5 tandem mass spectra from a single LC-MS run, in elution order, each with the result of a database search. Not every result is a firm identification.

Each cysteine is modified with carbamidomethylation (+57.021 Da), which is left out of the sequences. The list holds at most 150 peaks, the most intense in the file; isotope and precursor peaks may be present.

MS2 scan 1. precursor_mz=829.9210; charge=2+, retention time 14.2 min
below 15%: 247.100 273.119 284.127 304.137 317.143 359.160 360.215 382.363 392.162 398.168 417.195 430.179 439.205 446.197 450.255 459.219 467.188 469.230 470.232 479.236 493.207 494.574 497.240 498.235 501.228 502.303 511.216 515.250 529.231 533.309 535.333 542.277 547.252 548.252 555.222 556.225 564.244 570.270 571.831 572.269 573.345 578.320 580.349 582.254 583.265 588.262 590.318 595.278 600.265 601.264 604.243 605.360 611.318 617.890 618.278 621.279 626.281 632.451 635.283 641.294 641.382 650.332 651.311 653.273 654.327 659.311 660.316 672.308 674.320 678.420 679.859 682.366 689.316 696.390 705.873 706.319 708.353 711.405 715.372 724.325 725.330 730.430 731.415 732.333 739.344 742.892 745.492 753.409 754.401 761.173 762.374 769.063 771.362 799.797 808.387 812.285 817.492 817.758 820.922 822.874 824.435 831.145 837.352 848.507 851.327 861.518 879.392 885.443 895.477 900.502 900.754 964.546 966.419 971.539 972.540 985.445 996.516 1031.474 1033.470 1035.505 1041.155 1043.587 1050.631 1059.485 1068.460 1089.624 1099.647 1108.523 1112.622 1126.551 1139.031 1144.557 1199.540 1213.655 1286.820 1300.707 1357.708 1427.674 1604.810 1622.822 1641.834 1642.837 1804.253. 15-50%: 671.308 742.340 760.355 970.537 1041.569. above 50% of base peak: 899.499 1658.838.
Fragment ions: y6 (502.303); y7 +A (573.345); y9 +SA (731.415); y11 +PA (899.499); y11(2+) (450.255); y12 +A (970.537); y13 +A (1041.569); y14 +A (1112.622); y15 +T (1213.655); y16 +S (1300.707); y17 +G (1357.708); b4 (359.160); b5 +S (446.197); b7 +TA (618.278); b8 +A (689.316); b9 +A (760.355); y18-H2O(2+) (705.873); b3-H2O (284.127); b6-H2O (529.231); b7-H2O (600.265); b8-H2O (671.308); b9-H2O (742.340); prec-H2O(2+) (820.922); b7-H2O iso1 (601.264); b8-H2O iso1 (672.308); y11 iso1 (900.502); y12 iso1 (971.539); y12 iso2 (972.540)
Possible identities:
- ETAGSTAAAPASAAAAAAAK (probable, 90%)

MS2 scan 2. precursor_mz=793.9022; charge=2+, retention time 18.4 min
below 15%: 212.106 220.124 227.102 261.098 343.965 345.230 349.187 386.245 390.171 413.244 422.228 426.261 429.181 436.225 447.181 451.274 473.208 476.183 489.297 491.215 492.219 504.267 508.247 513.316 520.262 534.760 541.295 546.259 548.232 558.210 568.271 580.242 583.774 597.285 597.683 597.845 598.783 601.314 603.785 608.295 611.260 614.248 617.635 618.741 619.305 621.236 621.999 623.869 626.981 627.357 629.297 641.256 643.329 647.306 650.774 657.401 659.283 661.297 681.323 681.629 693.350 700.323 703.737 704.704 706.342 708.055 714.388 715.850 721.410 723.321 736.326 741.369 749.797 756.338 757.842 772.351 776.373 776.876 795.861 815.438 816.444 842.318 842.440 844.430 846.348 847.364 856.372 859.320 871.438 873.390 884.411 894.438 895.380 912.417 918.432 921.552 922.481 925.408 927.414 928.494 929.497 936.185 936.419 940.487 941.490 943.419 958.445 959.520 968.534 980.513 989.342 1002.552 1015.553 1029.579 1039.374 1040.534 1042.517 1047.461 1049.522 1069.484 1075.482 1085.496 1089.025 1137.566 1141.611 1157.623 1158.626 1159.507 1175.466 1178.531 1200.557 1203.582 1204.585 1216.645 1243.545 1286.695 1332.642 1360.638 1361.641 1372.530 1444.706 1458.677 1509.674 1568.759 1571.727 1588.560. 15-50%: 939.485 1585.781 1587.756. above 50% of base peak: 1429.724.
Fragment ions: y3 +GIR (345.230); y5 +PA (513.316); y6 +N (627.357); y7 +S (714.388); y8 +T (815.438); y10 +TI (1029.579); y11 +Q (1157.623); b5 (558.210); b7 +TI (772.351); b8 +T (873.390); y7-NH3(2+) (349.187); b6-H2O (641.256); b8-NH3 (856.372); b9-NH3 (943.419); y8 iso1 (816.444); y11 iso1 (1158.626)
Possible identities:
- DADQQTITSNPAGIR (likely, 75%)
- GVPEYTPPEETPAAK selected as M+1 (unlikely, 10%)
More than one peptide fits the precursor and some of the fragments.

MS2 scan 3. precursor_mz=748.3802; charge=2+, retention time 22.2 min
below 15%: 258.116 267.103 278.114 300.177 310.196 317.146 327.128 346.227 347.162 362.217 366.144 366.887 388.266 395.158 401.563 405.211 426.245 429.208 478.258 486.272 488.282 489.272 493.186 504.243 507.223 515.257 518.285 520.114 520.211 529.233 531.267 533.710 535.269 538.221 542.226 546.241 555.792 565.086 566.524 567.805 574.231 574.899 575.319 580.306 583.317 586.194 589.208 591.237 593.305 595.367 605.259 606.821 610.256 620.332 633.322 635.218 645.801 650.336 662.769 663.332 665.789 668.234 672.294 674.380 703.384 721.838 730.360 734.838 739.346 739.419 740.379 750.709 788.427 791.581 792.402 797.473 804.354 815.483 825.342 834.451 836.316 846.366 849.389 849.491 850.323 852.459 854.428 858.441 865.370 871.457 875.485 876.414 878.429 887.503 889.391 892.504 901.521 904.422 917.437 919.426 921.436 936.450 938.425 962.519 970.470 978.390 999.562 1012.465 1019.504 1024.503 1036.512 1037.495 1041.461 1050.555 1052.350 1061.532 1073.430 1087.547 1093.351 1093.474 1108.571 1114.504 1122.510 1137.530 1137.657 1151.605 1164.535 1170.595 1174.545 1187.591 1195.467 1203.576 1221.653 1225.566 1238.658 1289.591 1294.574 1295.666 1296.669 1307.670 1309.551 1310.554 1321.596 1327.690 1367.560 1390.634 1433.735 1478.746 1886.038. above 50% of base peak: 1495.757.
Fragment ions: y3 +ETR (405.211); y4 +L (518.285); y5 +G (575.319); y6 +V (674.380); y7 +N (788.427); y8 +V (887.503); y9 +Y (1050.555); y10 +T (1151.605); y11 +S (1238.658); y12 +G (1295.666); b9 (921.436); y10-NH3(2+) (567.805); b4-H2O (327.128); b6-H2O (591.237); b8-H2O (804.354); b9-NH3 (904.422); b12-NH3 (1203.576); y12 iso1 (1296.669)
Possible identities:
- AEGSTYVNVGLETR (confident, 99%)

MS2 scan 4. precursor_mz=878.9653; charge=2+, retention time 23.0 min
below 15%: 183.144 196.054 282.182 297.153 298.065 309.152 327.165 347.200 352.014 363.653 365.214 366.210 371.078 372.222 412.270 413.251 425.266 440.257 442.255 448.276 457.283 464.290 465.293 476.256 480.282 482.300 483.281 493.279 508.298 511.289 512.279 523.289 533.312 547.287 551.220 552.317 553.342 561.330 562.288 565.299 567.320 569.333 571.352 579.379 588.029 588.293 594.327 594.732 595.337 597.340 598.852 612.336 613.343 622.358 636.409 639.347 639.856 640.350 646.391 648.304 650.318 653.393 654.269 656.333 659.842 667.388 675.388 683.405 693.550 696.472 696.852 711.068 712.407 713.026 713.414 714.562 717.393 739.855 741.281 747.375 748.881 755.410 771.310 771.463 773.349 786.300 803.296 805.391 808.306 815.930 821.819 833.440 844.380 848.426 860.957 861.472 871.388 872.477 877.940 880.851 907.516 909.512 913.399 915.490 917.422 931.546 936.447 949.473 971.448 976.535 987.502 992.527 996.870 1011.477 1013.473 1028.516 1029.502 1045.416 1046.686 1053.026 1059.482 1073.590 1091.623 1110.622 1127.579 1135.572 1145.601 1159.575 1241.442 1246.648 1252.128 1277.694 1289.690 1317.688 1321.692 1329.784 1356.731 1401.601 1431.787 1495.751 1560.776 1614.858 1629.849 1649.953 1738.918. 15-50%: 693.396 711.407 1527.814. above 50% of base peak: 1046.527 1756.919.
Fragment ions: y6 (648.304); y7 +V (747.375); y8 +T (848.426); y9 +T (949.473); y10 +P (1046.527); y11 +V (1145.601); y12 +T (1246.648); y13 +A (1317.688); y15 +PI (1527.814); y16 +S (1614.858); b4 (327.165); b5 +I (440.257); b6 +A (511.289); b7 +T (612.336); b8 +V (711.407); b10 +PT (909.512); y10-H2O (1028.516); y10-NH3 (1029.502); y11-H2O (1127.579); y15-H2O(2+) (755.410); b4-H2O (309.152); b6-H2O (493.279); b7-H2O (594.327); b8-H2O (693.396); b11-H2O (992.527); b12-H2O (1091.623); prec (1756.919); internal PIA (282.182); internal PIATV (482.300); b7 iso1 (613.343); b8 iso1 (712.407); b8 iso2 (713.414)
Possible identities:
- AASPIATVPTTVTGSNNR (probable, 90%)

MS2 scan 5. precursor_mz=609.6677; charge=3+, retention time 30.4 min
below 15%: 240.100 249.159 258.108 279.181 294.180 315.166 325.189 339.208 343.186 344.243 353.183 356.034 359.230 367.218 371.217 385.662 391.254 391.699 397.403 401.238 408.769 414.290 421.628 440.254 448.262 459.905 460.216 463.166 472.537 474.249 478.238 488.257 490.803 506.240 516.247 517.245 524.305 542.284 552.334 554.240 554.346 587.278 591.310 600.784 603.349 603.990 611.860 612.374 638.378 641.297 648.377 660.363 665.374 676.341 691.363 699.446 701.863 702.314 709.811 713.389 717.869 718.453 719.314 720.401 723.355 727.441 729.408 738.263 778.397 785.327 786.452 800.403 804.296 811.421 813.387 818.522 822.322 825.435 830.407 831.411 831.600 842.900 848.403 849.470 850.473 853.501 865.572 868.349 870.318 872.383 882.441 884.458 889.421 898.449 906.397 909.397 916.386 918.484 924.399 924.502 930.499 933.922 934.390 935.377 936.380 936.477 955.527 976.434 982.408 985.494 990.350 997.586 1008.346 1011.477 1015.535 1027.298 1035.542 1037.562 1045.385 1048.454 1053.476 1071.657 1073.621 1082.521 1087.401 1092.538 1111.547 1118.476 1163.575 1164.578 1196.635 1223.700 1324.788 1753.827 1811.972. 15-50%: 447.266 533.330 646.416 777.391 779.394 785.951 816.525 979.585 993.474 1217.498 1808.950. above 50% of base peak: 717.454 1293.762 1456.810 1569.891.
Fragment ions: y5 (533.330); y6 +L (646.416); y7 +A (717.454); y7(2+) (359.230); y8 +V (816.525); y8(2+) (408.769); y9 +Y (979.585); y10(2+) +K (554.346); y11(2+) +D (611.860); y12 +A (1293.762); y13 +Y (1456.810); y14 +L (1569.891); y15(2+) +Q (849.470); b2 +EQ (258.108); b7 (848.403); b8 +Y (1011.477); b8(2+) (506.240); y7-H2O (699.446); y11-NH3(2+) (603.349); y12-H2O(2+) (638.378); y13-NH3(2+) (720.401); b2-H2O (240.100); b3-H2O (353.183); b4-H2O (516.247); b5-H2O (587.278); b6-H2O (702.314); b7-H2O (830.407); b8-H2O (993.474); b9-H2O (1092.538); b10-H2O (1163.575); prec-NH3(3+) (603.990); internal ADK (315.166); y7 iso1 (718.453); b7-H2O iso1 (831.411); b10-H2O iso1 (1164.578)
Possible identities:
- EQLYADKYVALTTALK (confident, 99%)

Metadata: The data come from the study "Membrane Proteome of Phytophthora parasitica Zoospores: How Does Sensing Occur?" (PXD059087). Source species: Phytophthora nicotianae. The study asks which membrane proteins of Phytophthora parasitica zoospores could mediate environmental sensing, and whether they are polarized between flagella and cell body. Flagella and cell bodies were separated by vortexing, enriched for membrane proteins, gel-fractionated into bands and analysed by label-free LC-MS/MS in four biological replicates per fraction. The peptides come from proteins digested with trypsin. Spectrometer: timsTOF Pro.